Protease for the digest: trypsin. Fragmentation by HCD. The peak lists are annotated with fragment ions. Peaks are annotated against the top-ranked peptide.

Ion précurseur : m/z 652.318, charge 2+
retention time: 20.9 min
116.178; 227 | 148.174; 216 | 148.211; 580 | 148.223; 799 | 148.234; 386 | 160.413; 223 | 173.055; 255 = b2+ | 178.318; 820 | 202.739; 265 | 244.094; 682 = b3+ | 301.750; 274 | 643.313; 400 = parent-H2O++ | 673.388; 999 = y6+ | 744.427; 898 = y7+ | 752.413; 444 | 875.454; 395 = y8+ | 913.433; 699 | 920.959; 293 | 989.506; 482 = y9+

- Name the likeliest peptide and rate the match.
  DGAANMAPVDKSK, 99%

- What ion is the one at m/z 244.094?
  Peak m/z 244.094 -> b3+: the first 3 residues (DGA), charge 1+.

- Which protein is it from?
  Citrate synthase (FGENESH: predicted gene_15.241, A0A0K3CN89, Rhodotorula toruloides), residues 214 to 226.